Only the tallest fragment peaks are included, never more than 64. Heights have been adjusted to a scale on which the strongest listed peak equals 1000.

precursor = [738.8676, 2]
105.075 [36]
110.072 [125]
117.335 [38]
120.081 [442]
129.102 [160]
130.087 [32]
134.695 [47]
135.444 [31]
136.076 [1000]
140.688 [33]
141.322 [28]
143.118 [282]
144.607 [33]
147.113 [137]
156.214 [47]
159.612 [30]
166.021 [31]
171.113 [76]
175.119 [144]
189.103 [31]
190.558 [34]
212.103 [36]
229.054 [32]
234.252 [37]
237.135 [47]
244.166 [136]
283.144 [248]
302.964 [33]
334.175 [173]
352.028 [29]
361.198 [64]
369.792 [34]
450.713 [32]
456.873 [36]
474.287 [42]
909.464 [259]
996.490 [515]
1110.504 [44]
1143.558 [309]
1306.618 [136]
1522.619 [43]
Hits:
* GIYFSGNTYLWR (secure, 99%)
Modified residues: none
Observed mass: 1475.721 Da
Termini: one end was not made by the enzyme
Ions assigned: {"120.081": "imm F", "136.076": "imm Y", "143.118": "a2+", "171.113": "b2+", "175.119": "y1+", "334.175": "b3+", "361.198": "y2+", "474.287": "y3+", "909.464": "y7+", "996.490": "y8+", "1143.558": "y9+", "1306.618": "y10+"}

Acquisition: This sample is of Homo sapiens origin. The sample: material: cerebrospinal fluid. Proteolytic enzyme: trypsin. Run on Q Exactive HF.